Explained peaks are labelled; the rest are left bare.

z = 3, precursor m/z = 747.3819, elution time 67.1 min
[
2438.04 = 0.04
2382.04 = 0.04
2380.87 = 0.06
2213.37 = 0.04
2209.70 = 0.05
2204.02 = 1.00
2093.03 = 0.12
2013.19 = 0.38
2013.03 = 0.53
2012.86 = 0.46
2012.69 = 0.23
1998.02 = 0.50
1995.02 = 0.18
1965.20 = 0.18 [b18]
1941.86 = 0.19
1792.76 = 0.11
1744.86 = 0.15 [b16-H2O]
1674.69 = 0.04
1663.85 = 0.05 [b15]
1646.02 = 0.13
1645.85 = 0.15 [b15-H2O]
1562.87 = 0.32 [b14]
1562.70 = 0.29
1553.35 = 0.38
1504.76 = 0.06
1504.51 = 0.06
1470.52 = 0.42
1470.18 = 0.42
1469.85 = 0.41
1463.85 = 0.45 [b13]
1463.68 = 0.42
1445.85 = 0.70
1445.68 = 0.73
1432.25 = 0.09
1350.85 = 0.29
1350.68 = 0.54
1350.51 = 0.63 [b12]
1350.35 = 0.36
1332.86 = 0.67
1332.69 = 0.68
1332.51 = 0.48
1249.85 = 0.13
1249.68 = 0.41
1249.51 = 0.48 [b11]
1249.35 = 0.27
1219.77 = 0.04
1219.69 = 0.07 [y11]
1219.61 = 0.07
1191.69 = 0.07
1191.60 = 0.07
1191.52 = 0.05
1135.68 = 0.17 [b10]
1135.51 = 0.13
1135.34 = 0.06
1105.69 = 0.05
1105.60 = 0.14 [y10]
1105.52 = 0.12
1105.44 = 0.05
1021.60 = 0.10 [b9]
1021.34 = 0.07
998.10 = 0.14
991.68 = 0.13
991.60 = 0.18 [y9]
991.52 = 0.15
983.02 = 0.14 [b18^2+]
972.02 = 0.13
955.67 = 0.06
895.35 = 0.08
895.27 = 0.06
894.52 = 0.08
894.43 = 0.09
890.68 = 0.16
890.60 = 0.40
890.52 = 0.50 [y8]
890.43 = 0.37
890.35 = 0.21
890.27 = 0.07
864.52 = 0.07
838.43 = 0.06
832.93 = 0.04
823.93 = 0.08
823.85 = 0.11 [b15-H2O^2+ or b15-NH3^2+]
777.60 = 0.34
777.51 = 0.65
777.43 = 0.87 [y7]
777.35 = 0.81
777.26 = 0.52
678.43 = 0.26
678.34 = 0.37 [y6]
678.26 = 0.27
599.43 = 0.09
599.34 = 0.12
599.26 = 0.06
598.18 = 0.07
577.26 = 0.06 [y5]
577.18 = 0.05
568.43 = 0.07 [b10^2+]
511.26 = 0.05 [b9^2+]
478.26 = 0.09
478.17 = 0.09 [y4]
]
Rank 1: GIAHIH(+57.02)STFNNTIVTVSDEK (confidence 25%); else GIAH(+57.02)IHSTFNNTIVTVSDEK (confidence 25%); else (+57.02)-GIAHIHSTFNNTIVTVSDEK (confidence 20%); else none of these (confidence 30%)
The doubt is over which residue is modified.
Neutral mass: 2239.124 Da

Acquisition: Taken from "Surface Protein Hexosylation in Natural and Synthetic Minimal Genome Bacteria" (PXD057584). Organisms in this study: Mycoplasmoides genitalium G37 and Mycoplasma mycoides subsp. capri str. GM12. The sample: strain: JCVI-Syn3A; material: membrane-enriched cell fraction; genotype: synthetic minimal genome; medium: SP4 medium with 3 mg/mL maltose; time: stationary phase; extract: trypsin/Lys-C digest, C18 cleanup. Enzyme: trypsin. Spectra from LTQ Orbitrap Velos Pro. Fragment masses are of low resolution, good to about 0.5 m/z.